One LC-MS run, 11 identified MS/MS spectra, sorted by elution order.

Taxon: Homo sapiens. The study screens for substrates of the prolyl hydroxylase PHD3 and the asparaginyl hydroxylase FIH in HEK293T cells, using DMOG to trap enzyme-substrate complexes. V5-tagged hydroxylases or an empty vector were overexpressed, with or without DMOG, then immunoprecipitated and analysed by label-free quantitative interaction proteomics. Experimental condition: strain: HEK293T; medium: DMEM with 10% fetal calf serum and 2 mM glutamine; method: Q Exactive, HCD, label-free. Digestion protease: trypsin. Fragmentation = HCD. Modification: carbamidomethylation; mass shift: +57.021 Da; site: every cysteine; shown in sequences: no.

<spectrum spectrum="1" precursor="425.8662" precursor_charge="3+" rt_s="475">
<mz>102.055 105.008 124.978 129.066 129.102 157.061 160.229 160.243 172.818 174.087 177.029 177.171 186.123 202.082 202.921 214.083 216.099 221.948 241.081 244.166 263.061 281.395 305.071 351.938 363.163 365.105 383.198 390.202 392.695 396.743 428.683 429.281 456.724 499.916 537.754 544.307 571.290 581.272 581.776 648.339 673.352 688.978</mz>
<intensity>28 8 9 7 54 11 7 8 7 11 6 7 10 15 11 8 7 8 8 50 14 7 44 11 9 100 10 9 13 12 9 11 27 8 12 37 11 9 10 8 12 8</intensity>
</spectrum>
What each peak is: E immonium = 102.055, y1-H2O = 129.102, a2 = 174.087, b2 = 202.082, y2 = 244.166, y7-H2O 2+ = 392.695, y4 = 429.281, y8-H2O 2+ = 456.724, y10 2+ = 537.754, y5 = 544.307, y11 2+ = 581.272, y11 2+ M+1 = 581.776, y6 = 673.352
Suggested sequence: NSGSQEEDGKPK, probability 99%

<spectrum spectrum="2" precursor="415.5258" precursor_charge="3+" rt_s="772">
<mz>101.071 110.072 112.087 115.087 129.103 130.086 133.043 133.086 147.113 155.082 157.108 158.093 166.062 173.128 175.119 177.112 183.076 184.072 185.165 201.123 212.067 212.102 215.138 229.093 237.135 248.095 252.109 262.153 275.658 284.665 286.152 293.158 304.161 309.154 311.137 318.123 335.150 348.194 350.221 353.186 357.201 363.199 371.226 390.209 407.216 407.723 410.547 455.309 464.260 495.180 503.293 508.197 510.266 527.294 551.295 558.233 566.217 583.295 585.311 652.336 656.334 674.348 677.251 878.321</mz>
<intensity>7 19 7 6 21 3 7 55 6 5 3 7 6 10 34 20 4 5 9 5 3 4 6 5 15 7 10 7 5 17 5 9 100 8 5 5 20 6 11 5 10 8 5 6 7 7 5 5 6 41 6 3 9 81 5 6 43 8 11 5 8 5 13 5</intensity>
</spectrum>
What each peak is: Q immonium = 101.071, H immonium = 110.072, R-NH3 immonium = 112.087, C(cam) immonium = 133.043, y1-H2O = 157.108, y1-NH3 = 158.093, y1 = 175.119, a2 = 185.165, y3 2+ = 248.095, y2-NH3 = 318.123, y2 = 335.150, b3 = 350.221, b4 = 464.260, y3 = 495.180, y8-NH3 2+ = 508.197, b5 = 551.295, y4 = 566.217, y5-NH3 = 677.251, y7-NH3 = 878.321
Suggested sequence: LVHNSQACCR, probability 99%

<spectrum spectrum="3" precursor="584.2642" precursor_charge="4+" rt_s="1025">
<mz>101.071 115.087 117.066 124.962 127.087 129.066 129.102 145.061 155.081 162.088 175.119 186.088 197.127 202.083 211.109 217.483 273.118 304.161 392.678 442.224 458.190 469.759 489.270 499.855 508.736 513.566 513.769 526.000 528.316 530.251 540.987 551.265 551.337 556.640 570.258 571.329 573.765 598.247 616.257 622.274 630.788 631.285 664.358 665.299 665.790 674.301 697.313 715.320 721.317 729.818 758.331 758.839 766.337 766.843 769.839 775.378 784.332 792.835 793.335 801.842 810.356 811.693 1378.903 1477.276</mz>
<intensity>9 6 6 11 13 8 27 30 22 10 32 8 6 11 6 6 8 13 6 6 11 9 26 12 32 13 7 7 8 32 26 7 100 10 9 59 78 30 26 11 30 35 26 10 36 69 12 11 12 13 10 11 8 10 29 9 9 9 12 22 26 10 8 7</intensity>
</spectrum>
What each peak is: Q immonium = 101.071, int SG-CO = 117.066, a2 = 127.087, int SG = 145.061, b2 = 155.081, y1 = 175.119, int GQ = 186.088, int SN = 202.083, int SGQ = 273.118, y2 = 304.161, int PSGTD = 458.190, y10 2+ = 530.251, y11 2+ = 573.765, b7-H2O = 598.247, b7 = 616.257, y12-NH3 2+ = 622.274, y12 2+ = 630.788, y12 2+ M+1 = 631.285, y13-H2O 2+ = 665.299, y13-NH3 2+ = 665.790, y13 2+ = 674.301, b8-H2O = 697.313, b8 = 715.320, y14-NH3 2+ = 729.818, y15-NH3 2+ = 758.331, y15-NH3 2+ M+1 = 758.839, y15 2+ = 766.843, y16-NH3 2+ = 801.842, y16 2+ = 810.356
Suggested sequence: GPSGTDTVSGQSNSGNNGNNGKER, probability 90%

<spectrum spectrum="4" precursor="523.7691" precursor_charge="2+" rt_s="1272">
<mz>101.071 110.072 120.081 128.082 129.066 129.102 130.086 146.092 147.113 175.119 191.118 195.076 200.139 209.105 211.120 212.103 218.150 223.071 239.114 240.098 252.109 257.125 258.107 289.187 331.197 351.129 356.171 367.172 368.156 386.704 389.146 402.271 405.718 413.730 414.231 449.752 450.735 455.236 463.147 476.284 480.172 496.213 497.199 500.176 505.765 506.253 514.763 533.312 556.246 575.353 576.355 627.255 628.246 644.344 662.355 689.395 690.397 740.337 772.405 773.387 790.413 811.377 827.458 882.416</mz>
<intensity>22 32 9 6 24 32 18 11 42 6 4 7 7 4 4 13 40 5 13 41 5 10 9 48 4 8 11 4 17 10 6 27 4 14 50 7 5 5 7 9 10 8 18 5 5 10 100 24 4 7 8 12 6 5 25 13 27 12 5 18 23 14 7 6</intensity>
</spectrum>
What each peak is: a1 = 101.071, y1-H2O = 129.102, y1-NH3 = 130.086, y1 = 147.113, y2-H2O = 200.139, y2 = 218.150, b2-H2O = 239.114, b2-NH3 = 240.098, b2 = 257.125, int QE = 258.107, y3 = 289.187, b3-H2O = 367.172, b3-NH3 = 368.156, y7-H2O 2+ = 386.704, int QEM = 389.146, y4 = 402.271, y8-H2O 2+ = 450.735, b4-H2O = 496.213, b4-NH3 = 497.199, prec-H2O 2+ = 514.763, y5 = 533.312, b5-H2O = 627.255, y6-H2O = 644.344, y6 = 662.355, b6-H2O = 740.337, y7-H2O = 772.405, y7-NH3 = 773.387, y7 = 790.413, b7-H2O = 811.377, b8-H2O = 882.416
Suggested sequence: QQQEMLAAK, probability 99%

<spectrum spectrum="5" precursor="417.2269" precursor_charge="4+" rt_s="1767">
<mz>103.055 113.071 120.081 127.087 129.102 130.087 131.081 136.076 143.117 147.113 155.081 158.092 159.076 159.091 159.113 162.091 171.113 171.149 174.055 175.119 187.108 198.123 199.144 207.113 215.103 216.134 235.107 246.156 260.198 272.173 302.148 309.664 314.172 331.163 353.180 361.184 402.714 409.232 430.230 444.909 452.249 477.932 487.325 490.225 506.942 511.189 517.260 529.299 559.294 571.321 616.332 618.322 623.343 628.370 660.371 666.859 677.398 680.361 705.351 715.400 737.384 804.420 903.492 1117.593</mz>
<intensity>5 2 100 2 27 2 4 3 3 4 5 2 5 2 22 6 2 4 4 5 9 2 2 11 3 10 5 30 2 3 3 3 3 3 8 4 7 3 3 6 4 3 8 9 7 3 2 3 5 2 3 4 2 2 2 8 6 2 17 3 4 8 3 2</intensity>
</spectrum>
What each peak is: F immonium = 120.081, y1-NH3 = 158.092, int SV-CO = 159.113, int VV-CO = 171.149, y1 = 175.119, int SV = 187.108, int SK-H2O = 198.123, int VV = 199.144, a2 = 207.113, int DV = 215.103, int SK = 216.134, b2 = 235.107, y2 = 246.156, y5 2+ = 309.664, int DVV = 314.172, int SKD = 331.163, y6 2+ = 353.180, y3 = 361.184, y7 2+ = 402.714, int VSKD = 430.230, y12 3+ = 444.909, y8 2+ = 452.249, y13 3+ = 477.932, y4 = 490.225, y14 3+ = 506.942, y10 2+ = 559.294, y5 = 618.322, y11 2+ = 623.343, y12 2+ = 666.859, y6 = 705.351, b14-H2O 2+ = 737.384, y7 = 804.420, y8 = 903.492, y10 = 1117.593
Suggested sequence: FSVSKDVVVSKEDAR, probability 99%

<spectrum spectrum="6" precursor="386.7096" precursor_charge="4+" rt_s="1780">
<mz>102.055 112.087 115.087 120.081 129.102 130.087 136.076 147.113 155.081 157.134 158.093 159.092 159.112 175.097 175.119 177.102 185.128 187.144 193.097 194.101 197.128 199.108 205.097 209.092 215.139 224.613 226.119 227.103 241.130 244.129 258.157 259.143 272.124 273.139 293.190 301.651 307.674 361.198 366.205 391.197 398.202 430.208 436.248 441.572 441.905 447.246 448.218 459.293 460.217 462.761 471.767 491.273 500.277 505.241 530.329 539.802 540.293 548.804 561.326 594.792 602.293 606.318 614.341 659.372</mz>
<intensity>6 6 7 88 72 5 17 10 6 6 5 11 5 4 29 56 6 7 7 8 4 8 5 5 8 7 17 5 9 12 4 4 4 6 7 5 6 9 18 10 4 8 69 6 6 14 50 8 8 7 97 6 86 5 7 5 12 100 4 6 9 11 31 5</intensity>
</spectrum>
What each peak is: R-NH3 immonium = 112.087, F immonium = 120.081, int PG = 155.081, y1-NH3 = 158.093, W immonium = 159.092, y1 = 175.119, a2 = 177.102, b2 = 205.097, b4 2+ = 224.613, int PGA = 226.119, int KD = 244.129, int TR = 258.157, b5 2+ = 273.139, b6 2+ = 301.651, y5 2+ = 307.674, y2 = 361.198, y10 3+ = 366.205, int FKD = 391.197, int KDPG = 398.202, b4-H2O = 430.208, y7 2+ = 436.248, y12 3+ = 447.246, b4 = 448.218, y8-H2O 2+ = 462.761, y8 2+ = 471.767, y9-H2O 2+ = 491.273, y9 2+ = 500.277, y10-H2O 2+ = 539.802, y10-NH3 2+ = 540.293, y10 2+ = 548.804, b6 = 602.293, y11 2+ = 606.318, y5 = 614.341
Suggested sequence: GFKDPGATRPGVWR, probability 99%

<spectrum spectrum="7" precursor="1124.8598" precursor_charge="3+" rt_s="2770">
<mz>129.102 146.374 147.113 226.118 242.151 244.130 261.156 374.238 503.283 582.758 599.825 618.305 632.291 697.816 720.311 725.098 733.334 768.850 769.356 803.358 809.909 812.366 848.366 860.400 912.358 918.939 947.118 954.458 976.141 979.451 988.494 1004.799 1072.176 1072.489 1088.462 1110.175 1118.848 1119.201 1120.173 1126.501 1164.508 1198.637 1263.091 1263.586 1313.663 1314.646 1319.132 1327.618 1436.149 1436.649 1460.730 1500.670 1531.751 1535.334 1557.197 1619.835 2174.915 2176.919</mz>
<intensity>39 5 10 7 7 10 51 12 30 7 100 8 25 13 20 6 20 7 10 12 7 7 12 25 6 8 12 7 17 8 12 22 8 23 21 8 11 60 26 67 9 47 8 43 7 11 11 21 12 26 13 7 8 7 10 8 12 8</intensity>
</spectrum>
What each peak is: y1-H2O = 129.102, y1 = 147.113, y2-NH3 = 244.130, y2 = 261.156, y3 = 374.238, y4 = 503.283, b12 2+ = 582.758, y10 2+ = 599.825, y5 = 618.305, b13 2+ = 632.291, b14 2+ = 697.816, b8 = 720.311, b15 2+ = 733.334, b16 2+ = 768.850, b16 2+ M+1 = 769.356, b17-H2O 2+ = 803.358, y14 2+ = 809.909, b17 2+ = 812.366, b9 = 848.366, y7 = 860.400, y16 2+ = 918.939, y17 2+ = 954.458, y8 = 988.494, prec-H2O 3+ = 1118.848, prec-NH3 3+ = 1119.201, b12 = 1164.508, y10 = 1198.637, y23 2+ = 1263.091, b13 = 1263.586, y11 = 1313.663, y12 = 1460.730, y13 = 1531.751, b22 = 2174.915
Suggested sequence: SASDSSGKQSTQVMAASMSAFDPLKNQDEINK, probability 99%

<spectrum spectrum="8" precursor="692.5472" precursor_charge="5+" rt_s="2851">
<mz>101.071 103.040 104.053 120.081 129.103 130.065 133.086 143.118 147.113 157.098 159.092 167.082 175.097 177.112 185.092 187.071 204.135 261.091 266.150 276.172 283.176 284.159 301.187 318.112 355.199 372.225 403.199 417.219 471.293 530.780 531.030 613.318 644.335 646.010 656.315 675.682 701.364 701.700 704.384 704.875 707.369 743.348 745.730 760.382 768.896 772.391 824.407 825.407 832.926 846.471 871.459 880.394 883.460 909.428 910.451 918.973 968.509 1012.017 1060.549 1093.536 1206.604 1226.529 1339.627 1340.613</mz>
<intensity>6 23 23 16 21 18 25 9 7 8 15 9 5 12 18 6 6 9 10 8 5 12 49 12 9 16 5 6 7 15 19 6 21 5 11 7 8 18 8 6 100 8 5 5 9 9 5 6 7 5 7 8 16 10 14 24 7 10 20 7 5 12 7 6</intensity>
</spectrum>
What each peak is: Q immonium = 101.071, M immonium = 104.053, F immonium = 120.081, y1-H2O = 129.103, y1 = 147.113, int PS-CO = 157.098, W immonium = 159.092, int PS-H2O = 167.082, int PS = 185.092, int EG = 187.071, y2 = 204.135, int ME = 261.091, b2 = 276.172, y3-H2O = 283.176, y3-NH3 = 284.159, y3 = 301.187, int MEG = 318.112, y4-NH3 = 355.199, y4 = 372.225, y5 = 471.293, y19 3+ = 646.010, y14 2+ = 704.384, y21 3+ = 707.369, b6-H2O = 760.382, y15 2+ = 768.896, y16-NH3 2+ = 824.407, y16 2+ = 832.926, y17 2+ = 883.460, b7 = 909.428, y18-NH3 2+ = 910.451, y18 2+ = 918.973, y19 2+ = 968.509, y20 2+ = 1012.017, y21 2+ = 1060.549, b10 = 1226.529, b11 = 1339.627
Suggested sequence: FKQWTSMMEGLPSVATQEANMHKNGAIVAPGK, probability 99%

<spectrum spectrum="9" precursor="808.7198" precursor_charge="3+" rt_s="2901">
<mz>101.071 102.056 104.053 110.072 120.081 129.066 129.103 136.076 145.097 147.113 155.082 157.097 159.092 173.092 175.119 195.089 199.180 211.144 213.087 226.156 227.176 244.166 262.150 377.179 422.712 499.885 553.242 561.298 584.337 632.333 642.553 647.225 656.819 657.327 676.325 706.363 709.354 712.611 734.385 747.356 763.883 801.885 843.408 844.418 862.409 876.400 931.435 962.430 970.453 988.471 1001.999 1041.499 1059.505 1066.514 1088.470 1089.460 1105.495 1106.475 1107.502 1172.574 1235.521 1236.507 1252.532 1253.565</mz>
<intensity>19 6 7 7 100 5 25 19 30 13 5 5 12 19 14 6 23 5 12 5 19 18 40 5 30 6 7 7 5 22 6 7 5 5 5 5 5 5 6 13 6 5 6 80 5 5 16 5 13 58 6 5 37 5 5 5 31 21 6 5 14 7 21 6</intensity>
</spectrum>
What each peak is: int AG-CO = 101.071, E immonium = 102.056, F immonium = 120.081, int AG = 129.066, Y immonium = 136.076, y1 = 175.119, a2 = 199.180, int PD = 213.087, b2 = 227.176, y2 = 262.150, y3 = 377.179, y8 2+ = 422.712, y5 = 561.298, y6 = 632.333, b6 = 747.356, y8 = 844.418, b7 = 876.400, y9 = 931.435, y10-H2O = 970.453, y10 = 988.471, y11-H2O = 1041.499, y11 = 1059.505, b9-NH3 = 1088.470, b9 = 1105.495, y12 = 1172.574, b10-NH3 = 1235.521, b10 = 1252.532
Suggested sequence: ILEYNNENDFLAGSPDAAIDSR, probability 99%

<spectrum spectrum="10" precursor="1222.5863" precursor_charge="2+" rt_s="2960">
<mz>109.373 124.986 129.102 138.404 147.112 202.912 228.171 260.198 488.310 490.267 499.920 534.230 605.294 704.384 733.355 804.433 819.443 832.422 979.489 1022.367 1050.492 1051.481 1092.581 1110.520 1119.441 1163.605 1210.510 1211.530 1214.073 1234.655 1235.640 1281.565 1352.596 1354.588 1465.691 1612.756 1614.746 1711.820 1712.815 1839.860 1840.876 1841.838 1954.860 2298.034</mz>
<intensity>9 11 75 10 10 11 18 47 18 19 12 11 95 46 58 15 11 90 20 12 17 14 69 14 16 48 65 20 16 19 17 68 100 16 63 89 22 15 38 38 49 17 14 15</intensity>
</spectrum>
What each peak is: y1-H2O = 129.102, y1 = 147.112, b2 = 228.171, y2 = 260.198, y4 = 488.310, b4 = 490.267, b5 = 605.294, y6 = 704.384, b7 = 733.355, b8 = 832.422, b9 = 979.489, y10 = 1050.492, b10 = 1092.581, b11 = 1163.605, y11 = 1210.510, prec-NH3 2+ = 1214.073, b12 = 1234.655, y12 = 1281.565, y13 = 1352.596, y14 = 1465.691, y15 = 1612.756, y16 = 1711.820, y18 = 1839.860, y18 M+1 = 1840.876, b18 = 1841.838, b22 = 2298.034
Suggested sequence: VKFDDGAVFLAACSSGDTDEVLK, probability 99%

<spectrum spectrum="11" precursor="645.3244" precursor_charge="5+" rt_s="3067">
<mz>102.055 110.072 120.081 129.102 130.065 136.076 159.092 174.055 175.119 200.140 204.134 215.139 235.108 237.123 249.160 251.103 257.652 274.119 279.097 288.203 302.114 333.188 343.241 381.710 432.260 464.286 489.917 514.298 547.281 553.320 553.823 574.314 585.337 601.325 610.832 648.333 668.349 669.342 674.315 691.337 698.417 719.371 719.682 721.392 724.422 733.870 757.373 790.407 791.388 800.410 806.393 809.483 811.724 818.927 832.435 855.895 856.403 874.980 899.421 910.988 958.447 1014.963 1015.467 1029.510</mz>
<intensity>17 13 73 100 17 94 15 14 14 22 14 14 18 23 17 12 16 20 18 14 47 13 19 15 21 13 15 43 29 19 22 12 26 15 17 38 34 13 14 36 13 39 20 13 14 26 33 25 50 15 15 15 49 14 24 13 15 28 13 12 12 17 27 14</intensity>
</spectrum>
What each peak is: E immonium = 102.055, F immonium = 120.081, y1-H2O = 129.102, Y immonium = 136.076, b2 = 200.140, y2 = 204.134, y4 = 464.286, y9 2+ = 553.320, y9 2+ M+1 = 553.823, y10 2+ = 610.832, y11 2+ = 668.349, b6-NH3 = 674.315, b6 = 691.337, b12-H2O 2+ = 719.371, y18 3+ = 719.682, y12 2+ = 733.870, y19 3+ = 757.373, b7 = 790.407, y13 2+ = 791.388, prec 4+ = 806.393, y20 3+ = 811.724, y14 2+ = 855.895, y14 2+ M+1 = 856.403, y17 2+ = 1014.963, y17 2+ M+1 = 1015.467
Suggested sequence: AKEFTNVYIKNFGEDMDDERLKDLFGK, probability 99%